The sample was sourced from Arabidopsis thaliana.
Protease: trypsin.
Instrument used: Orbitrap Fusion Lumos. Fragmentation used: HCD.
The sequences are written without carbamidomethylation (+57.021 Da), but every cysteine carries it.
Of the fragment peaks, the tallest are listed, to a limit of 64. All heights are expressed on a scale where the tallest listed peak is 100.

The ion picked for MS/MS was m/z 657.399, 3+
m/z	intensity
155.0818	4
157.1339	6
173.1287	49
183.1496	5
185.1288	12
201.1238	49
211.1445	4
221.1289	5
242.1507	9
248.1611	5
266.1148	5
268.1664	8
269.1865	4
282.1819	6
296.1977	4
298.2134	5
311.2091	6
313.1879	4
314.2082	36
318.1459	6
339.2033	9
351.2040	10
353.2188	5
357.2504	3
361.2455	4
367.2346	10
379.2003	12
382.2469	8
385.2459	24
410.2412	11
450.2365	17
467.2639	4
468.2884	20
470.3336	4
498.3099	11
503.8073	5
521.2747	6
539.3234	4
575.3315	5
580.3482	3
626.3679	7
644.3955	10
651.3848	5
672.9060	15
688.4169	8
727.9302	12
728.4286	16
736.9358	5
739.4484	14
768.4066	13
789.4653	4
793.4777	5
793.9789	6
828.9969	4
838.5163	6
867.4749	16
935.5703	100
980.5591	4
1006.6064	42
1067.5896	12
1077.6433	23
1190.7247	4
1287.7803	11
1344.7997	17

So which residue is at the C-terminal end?
Residue: lysine (K).

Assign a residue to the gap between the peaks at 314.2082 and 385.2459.
The gap is 71.0377, which matches alanine (A), residue mass 71.0371.

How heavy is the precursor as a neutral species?
Result 1969.175 Da; calc: (m/z − 1.00728) × 3.

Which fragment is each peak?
[(155.0818, "internal-GP"), (157.1339, "internal-LA-CO"), (173.1287, "a2"), (183.1496, "internal-PL-CO"), (185.1288, "internal-LA"), (201.1238, "b2"), (211.1445, "internal-PL"), (242.1507, "internal-LQ"), (248.1611, "y2"), (268.1664, "internal-GPL"), (282.1819, "internal-PLA"), (296.1977, "b3-H2O"), (298.2134, "internal-LLA"), (313.1879, "internal-ALQ"), (314.2082, "b3"), (339.2033, "internal-GPLA"), (353.2188, "internal-PLAA"), (357.2504, "a4"), (361.2455, "y3"), (367.2346, "b4-H2O"), (385.2459, "b4"), (468.2884, "y8 2+"), (498.3099, "y4"), (503.8073, "y9 2+"), (539.3234, "y10 2+"), (575.3315, "internal-PVLQH"), (626.3679, "y5"), (644.3955, "y12 2+"), (672.9060, "y13 2+"), (688.4169, "internal-PVLQHL"), (727.9302, "y14-H2O 2+"), (728.4286, "y14-NH3 2+"), (736.9358, "y14 2+"), (739.4484, "y6"), (793.4777, "y15 2+"), (793.9789, "y15 2+ M+1"), (828.9969, "y16 2+"), (838.5163, "y7"), (935.5703, "y8"), (1006.6064, "y9"), (1077.6433, "y10"), (1190.7247, "y11"), (1287.7803, "y12")]

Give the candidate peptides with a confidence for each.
{"SLLALQGPLAAPVLQHLTK": "99%"}